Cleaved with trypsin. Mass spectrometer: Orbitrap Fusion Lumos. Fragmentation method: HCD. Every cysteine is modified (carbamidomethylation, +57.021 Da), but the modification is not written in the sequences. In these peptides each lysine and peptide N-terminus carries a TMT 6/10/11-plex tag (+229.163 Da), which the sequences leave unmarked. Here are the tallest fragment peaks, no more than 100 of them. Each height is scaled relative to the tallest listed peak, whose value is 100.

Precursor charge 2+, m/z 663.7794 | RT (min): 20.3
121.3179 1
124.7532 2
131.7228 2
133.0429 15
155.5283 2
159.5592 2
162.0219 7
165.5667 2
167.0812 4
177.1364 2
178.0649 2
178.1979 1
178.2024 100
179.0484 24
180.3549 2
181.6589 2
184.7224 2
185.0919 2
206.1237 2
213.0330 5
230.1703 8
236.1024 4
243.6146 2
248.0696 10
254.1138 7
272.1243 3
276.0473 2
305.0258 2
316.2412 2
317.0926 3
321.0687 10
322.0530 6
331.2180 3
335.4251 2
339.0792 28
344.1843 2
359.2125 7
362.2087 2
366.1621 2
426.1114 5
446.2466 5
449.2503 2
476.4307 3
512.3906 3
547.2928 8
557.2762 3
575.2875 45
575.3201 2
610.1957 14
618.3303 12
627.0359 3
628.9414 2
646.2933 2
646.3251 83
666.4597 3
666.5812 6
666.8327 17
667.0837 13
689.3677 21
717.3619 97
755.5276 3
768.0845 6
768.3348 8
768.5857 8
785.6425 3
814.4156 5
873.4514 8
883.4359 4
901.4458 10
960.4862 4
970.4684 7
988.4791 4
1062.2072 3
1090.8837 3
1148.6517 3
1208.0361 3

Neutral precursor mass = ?
Take the m/z, subtract 1.00728, multiply what remains by 2, and you get 1325.544 Da.

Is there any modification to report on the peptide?
No modifications to list.

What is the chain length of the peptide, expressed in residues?
The peptide has 10 residues.

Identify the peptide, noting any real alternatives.
ESEAAPSSCC [0.99]

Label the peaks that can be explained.
y1+: 179.05
y2+: 339.08
y3+: 426.11
y5+: 610.20
b1+: 359.21
b2+: 446.25
b3+: 575.29
b4+: 646.33
b5+: 717.36
b6+: 814.42
b7+: 901.45
b8+: 988.48
y2-H2O+: 321.07
b3-H2O+: 557.28
b7-H2O+: 883.44
b8-H2O+: 970.47
a1+: 331.22
a3+: 547.29
a4+: 618.33
a5+: 689.37
a7+: 873.45
a8+: 960.49
internal PS-H2O: 167.08
internal PS: 185.09
internal SC: 248.07
internal EAA-H2O: 254.11
internal EAA: 272.12
Imm-C(cam): 133.04
cleaved tag: 230.17